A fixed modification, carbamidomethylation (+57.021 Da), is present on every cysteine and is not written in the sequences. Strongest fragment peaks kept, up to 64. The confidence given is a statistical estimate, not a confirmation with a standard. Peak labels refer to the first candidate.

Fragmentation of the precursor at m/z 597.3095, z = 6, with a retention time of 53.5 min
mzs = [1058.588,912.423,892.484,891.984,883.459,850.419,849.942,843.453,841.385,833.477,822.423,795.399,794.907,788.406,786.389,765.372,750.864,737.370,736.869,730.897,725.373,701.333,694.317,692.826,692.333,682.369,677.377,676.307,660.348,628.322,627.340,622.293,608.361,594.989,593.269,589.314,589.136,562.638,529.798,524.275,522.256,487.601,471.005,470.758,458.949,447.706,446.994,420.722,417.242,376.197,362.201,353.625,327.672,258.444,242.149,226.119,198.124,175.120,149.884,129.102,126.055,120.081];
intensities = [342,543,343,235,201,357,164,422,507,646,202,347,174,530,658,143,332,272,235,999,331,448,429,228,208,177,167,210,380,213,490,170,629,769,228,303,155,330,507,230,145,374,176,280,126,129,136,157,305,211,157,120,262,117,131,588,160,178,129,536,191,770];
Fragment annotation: {"120.081": "imm(F)", "175.120": "y1", "198.124": "int. QP-28", "226.119": "int. QP", "417.242": "y7^2+", "447.706": "b8-18^2+", "487.601": "y13^3+", "529.798": "y9^2+", "562.638": "y15^3+", "589.314": "int. PPHTGV", "593.269": "b5", "594.989": "y16^3+", "608.361": "y5", "622.293": "b11^2+", "627.340": "y17^3+", "628.322": "int. PQPPHA", "676.307": "b6-18", "682.369": "y12^2+", "692.333": "b13-18^2+", "692.826": "b13-17^2+", "694.317": "b6", "701.333": "b13^2+", "730.897": "y13^2+", "750.864": "b14^2+", "786.389": "b15^2+", "833.477": "y7", "841.385": "b7", "843.453": "y15^2+", "850.419": "b16^2+", "891.984": "y16^2+", "892.484": "y16^2+ isotope", "912.423": "b8", "1058.588": "y9"}
Best match: DYRSATFAPPHTGVAQPPPQPPHAPQPQPHAKR
Chance of being right: 99%
Lower-ranked matches: none
Modifications: none | Formula: C161H240N50O44 | Calculated mass: 3577.8080 Da | Precursor error: +1.5 ppm | Backbone bonds with an ion: 17 of 32 | Protein: Ankyrin repeat domain-containing protein 17 isoform X9 (LOC113496677, A0A7E5VTY4) | Protein's organism: Trichoplusia ni

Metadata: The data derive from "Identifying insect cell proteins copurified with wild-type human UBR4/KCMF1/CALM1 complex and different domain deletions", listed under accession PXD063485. The sample originates from Trichoplusia ni. Sample conditions: strain: High Five cells; material: purified recombinant human UBR4/KCMF1/CALM1 complex with copurified insect proteins; extract: HisTrap affinity and size-exclusion purification. The proteins underwent Asp-N digestion. MS/MS on Orbitrap Exploris 480, fragmentation by HCD.